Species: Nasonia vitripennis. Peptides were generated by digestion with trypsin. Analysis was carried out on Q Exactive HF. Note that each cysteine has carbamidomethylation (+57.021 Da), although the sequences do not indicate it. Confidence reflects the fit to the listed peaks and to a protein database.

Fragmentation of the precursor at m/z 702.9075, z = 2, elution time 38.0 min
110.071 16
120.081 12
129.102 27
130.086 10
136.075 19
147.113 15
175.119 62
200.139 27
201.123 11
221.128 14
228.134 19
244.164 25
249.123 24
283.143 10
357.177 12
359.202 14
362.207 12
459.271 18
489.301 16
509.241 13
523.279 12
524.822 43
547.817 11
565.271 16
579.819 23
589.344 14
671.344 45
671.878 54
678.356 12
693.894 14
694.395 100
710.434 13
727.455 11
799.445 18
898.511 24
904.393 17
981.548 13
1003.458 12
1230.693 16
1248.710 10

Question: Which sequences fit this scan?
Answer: NIEAHLSVPLRR - 99%

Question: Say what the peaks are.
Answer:
175.119 y_1
727.455 y_6
489.301 y_8++
524.822 y_9++
589.344 y_10++
228.134 b_2
357.177 b_3
565.271 b_5
678.356 b_6
1230.693 b_11
710.434 y_6-NH3
200.139 a_2
693.894 prec-H2O++
694.395 prec-NH3++
201.123 int. LS
110.071 Imm-H
Apparently also in the isolation window: TFIM(ox)VKPDGVQR, 2+, precursor 703.88. Ions: b_2 249.123, b_3 362.207, y_4 459.271, b_4 509.241, y_6 671.344, y_7 799.445, y_8 898.511